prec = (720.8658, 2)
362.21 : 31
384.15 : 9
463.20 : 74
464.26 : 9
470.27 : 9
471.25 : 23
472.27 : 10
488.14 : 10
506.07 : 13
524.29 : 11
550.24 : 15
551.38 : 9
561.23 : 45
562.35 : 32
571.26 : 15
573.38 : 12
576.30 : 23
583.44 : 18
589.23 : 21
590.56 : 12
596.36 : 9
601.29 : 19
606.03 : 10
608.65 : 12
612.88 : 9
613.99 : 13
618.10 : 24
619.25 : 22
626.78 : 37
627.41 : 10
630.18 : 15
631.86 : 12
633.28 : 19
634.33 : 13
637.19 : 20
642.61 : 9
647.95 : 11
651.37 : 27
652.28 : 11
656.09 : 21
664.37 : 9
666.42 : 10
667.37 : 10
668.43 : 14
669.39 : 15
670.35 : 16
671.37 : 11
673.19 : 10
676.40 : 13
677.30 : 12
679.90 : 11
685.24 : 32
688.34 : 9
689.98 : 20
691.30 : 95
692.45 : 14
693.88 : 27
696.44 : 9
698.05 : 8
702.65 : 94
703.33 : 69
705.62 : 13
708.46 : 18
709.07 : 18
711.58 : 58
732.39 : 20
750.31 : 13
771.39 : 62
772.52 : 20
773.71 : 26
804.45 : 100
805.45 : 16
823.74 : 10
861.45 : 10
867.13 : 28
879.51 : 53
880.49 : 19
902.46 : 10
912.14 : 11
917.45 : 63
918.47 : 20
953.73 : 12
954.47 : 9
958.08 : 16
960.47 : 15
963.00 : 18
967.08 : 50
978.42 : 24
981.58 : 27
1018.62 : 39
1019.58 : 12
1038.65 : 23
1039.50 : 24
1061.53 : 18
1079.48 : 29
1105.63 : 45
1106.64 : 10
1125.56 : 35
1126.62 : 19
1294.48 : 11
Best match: TSM[Oxidation]STLLDLTSQK (confidence 99%)
Calculated monoisotopic mass: 1439.7178 Da
Error: -0.5 ppm
Matched intensity: 36%
Cleavages seen: 10 of 12
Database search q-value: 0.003
Neutral mass: 1439.717 Da
Ion assignments: 362.21 y3, 463.20 y4, 576.30 y5, 691.30 y6, 804.45 y7, 917.45 y8, 1018.62 y9, 1105.63 y10, 626.78 y11 2+, 670.35 y12 2+, 524.29 b5, 637.19 b6, 750.31 b7, 978.42 b9, 1079.48 b10, 732.39 b7-H2O, 960.47 b9-H2O, 1061.53 b10-H2O, 711.58 prec-H2O 2+, 464.26 y4 iso1, 692.45 y6 iso1, 805.45 y7 iso1, 918.47 y8 iso1, 1019.58 y9 iso1, 1106.64 y10 iso1

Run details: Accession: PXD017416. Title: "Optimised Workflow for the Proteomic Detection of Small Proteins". Recorded for this sample: organism: Bacillus subtilis; strain: 168 trp+; material: cells; extract: Arg-C digest; method: LTQ Orbitrap Elite, CID. MS/MS fragmentation: CID. Fragment tolerance: 0.5 m/z.